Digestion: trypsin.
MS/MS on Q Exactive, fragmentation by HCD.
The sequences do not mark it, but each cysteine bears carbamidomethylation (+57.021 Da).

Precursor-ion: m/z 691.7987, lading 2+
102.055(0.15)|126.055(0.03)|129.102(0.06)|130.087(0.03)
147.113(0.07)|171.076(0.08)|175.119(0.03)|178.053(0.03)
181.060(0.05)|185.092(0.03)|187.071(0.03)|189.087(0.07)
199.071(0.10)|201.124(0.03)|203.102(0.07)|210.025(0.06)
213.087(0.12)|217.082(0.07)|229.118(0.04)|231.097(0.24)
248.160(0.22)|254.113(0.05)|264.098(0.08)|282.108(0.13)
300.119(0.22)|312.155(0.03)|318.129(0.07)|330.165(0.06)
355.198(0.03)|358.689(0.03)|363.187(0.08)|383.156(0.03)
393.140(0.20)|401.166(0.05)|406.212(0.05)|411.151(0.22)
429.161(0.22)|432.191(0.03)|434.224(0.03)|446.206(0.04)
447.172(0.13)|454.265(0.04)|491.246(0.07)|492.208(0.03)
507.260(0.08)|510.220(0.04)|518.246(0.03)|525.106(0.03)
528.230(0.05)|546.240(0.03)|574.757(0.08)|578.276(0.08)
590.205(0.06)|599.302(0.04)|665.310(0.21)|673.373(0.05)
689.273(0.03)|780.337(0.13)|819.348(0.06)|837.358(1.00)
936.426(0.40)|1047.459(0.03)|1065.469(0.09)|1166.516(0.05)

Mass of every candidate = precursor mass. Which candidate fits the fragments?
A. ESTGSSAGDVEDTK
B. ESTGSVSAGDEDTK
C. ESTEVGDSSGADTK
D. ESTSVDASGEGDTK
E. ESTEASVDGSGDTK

C fits best.

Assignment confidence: 0.99
Peak identities: 102.06 is a1, 129.10 is y1-H2O, 130.09 is y1-NH3, 147.11 is y1, 187.07 is AD internal, 189.09 is a2, 199.07 is b2-H2O, 201.12 is EV-CO internal, 203.10 is TE-CO internal, 213.09 is TE-H2O internal, 217.08 is b2, 229.12 is EV internal, 231.10 is TE internal, 248.16 is y2, 300.12 is b3-H2O, 312.16 is TEV-H2O internal, 318.13 is b3, 330.17 is TEV internal, 363.19 is y3, 401.17 is EVGD internal, 429.16 is b4-H2O, 434.22 is y4, 447.17 is b4, 491.25 is y5, 518.25 is a5, 528.23 is b5-H2O, 546.24 is b5, 574.76 is y12-H2O^2, 578.28 is y6, 665.31 is y7, 780.34 is y8, 819.35 is y9-H2O, 837.36 is y9, 936.43 is y10, 1047.46 is y11-H2O, 1065.47 is y11, 1166.52 is y12